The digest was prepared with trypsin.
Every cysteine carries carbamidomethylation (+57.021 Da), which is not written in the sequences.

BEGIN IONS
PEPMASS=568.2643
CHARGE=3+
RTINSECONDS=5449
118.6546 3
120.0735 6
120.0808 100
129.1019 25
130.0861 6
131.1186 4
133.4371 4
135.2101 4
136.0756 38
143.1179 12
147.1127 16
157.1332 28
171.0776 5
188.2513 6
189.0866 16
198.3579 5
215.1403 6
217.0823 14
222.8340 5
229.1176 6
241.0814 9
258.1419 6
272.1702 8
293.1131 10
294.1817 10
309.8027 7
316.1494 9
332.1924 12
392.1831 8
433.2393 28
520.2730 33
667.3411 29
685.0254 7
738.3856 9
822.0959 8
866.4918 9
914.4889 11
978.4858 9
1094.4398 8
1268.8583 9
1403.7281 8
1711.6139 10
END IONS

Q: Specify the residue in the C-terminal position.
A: K = lysine.

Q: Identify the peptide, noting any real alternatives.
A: SEVYEVEEAFSTGQK (confidence 99%)

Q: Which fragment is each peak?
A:
immonium F: 120.0808
y1-H2O: 129.1019
y1-NH3: 130.0861
immonium Y: 136.0756
y1: 147.1127
a2: 189.0866
b2: 217.0823
internal EV: 229.1176
y2-NH3: 258.1419
internal YE: 293.1131
b3: 316.1494
y3: 332.1924
internal EVY: 392.1831
y4: 433.2393
y5: 520.2730
y6: 667.3411
y7: 738.3856

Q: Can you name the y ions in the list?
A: y1, y3, y4, y5, y6 and y7.